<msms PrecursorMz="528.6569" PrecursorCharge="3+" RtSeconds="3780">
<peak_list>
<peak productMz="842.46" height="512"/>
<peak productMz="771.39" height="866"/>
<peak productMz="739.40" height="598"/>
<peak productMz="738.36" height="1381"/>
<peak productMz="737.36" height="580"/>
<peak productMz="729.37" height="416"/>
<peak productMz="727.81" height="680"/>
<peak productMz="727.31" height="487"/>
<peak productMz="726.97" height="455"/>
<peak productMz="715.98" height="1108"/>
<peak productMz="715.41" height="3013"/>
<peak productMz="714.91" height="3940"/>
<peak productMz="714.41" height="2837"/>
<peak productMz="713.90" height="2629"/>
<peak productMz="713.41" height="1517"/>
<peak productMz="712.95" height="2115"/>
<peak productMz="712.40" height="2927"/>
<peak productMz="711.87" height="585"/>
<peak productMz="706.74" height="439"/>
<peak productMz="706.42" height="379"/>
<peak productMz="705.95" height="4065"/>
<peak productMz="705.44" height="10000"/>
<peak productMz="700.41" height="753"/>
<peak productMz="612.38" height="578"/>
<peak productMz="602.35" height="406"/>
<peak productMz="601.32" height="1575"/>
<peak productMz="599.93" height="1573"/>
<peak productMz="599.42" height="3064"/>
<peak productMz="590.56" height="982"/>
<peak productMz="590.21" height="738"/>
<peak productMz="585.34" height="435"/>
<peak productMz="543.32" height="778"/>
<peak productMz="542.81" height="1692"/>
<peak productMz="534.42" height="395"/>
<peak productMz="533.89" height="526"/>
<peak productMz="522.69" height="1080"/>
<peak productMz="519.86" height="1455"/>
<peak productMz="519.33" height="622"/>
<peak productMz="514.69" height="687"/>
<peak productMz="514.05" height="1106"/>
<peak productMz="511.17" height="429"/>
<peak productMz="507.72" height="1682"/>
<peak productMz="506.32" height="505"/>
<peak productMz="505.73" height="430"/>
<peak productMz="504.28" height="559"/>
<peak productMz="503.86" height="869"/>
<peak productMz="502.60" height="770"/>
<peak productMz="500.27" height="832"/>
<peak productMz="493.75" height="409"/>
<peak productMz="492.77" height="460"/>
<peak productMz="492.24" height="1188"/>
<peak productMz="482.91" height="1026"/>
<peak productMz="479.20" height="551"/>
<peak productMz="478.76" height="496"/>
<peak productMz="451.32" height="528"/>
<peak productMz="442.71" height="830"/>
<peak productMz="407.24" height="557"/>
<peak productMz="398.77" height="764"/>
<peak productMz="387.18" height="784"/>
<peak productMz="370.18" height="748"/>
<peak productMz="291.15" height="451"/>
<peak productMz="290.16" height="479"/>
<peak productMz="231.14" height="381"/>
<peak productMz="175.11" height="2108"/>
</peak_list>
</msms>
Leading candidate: [TMTpro]-RPALAAVTLPDR [99%]
PTMs: a TMTpro tag on the N-terminus | Chemical formula: C64[13C]7H123N19[15N]2O19 | Explained intensity: 42% | Backbone bonds with an ion: 9 of 11 | Source protein: Putative secreted protein (KY5_1828c, A0A291Q5S0) | Observed mass: 1582.949 Da | Order not shown by the fragments: R1-P2, A3-L4
Ion assignments: y1 (175.11) | y2 (290.16) | y3-NH3 (370.18) | y3 (387.18) | b6^2 (442.71) | b7^2 (492.24) | y4 (500.27) | y10^2 (514.05) | precursor-H2O^3 (522.69) | b8^2 (542.81) | b9-H2O^2 (590.56) | b9^2 (599.42) | y5 (601.32) | y5 isotope (602.35) | b3-NH3 (612.38) | y6 (700.41) | b11^2 (705.44) | a4 (714.41) | y7 (771.39) | y8 (842.46)

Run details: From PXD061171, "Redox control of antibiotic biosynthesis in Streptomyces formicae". The origin of the sample is Streptomyces formicae. Recorded for this sample: material: whole-cell biomass; medium: SFM agar; time: 5 days growth. Digestion: trypsin. The peptide ions were fragmented by CID; the mass spectrometer was Orbitrap Eclipse. Fragments were measured at unit resolution, so match them within 0.5 m/z.